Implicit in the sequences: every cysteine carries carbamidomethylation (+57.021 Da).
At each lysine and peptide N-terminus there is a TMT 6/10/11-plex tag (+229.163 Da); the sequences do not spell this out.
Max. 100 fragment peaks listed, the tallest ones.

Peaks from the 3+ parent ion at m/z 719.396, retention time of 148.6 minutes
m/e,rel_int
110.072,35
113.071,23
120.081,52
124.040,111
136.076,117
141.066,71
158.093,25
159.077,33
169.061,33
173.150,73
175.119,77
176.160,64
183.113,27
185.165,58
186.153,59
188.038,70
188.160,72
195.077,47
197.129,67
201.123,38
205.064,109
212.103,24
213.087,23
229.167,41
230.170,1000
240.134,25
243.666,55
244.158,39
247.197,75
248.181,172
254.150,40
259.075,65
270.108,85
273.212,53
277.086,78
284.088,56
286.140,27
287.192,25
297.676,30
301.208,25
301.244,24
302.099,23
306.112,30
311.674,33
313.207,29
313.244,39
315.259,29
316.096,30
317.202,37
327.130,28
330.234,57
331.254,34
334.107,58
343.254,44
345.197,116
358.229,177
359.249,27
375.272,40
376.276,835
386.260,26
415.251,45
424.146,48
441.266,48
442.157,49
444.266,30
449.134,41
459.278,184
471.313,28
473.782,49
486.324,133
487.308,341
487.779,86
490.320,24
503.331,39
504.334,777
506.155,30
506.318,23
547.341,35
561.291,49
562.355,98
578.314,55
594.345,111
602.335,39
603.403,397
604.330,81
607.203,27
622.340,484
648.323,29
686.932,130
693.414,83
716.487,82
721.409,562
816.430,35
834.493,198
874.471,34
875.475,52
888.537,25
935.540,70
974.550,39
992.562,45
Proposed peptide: QTYVLTGM[Oxidation]EGDLVQK
Confidence: 99%
Calculated monoisotopic mass: 2155.1601 Da; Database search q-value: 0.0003; From protein: Oxygen-evolving enhancer protein 1 of photosystem II (PSBO_2, R1D369); Residues: 140-154; Organism: Emiliania huxleyi
Peak labels:
| m/z | ion |
|---|---|
| 136.08 | immonium Y |
| 141.07 | int. TG-H2O |
| 159.08 | int. TG |
| 205.06 | int. GM[Oxidation] |
| 230.17 | intact tag |
| 244.16 | y2-NH3 2+ |
| 259.08 | int. M[Oxidation]E-H2O |
| 277.09 | int. M[Oxidation]E |
| 284.09 | int. EGD-H2O |
| 286.14 | int. GDL |
| 302.10 | int. EGD |
| 306.11 | int. TGM[Oxidation] |
| 316.10 | int. GM[Oxidation]E-H2O |
| 330.23 | a1 |
| 334.11 | int. GM[Oxidation]E |
| 358.23 | b1 |
| 359.25 | y1-NH3 |
| 376.28 | y1 |
| 441.27 | b2-H2O |
| 449.13 | int. M[Oxidation]EGD |
| 459.28 | b2 |
| 486.32 | y2-H2O |
| 487.31 | y2-NH3 |
| 504.33 | y2 |
| 594.35 | a3 |
| 603.40 | y3 |
| 604.33 | b3-H2O |
| 622.34 | b3 |
| 693.41 | a4 |
| 716.49 | y4 |
| 721.41 | b4 |
| 834.49 | b5 |
| 888.54 | y6 |
| 935.54 | b6 |
| 974.55 | b7-H2O |
| 992.56 | b7 |

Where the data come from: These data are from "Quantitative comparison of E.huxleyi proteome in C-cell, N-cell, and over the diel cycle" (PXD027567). The sample was sourced from Emiliania huxleyi. The digesting enzyme was trypsin. Instrument used: Q Exactive HF. Fragmentation used: HCD.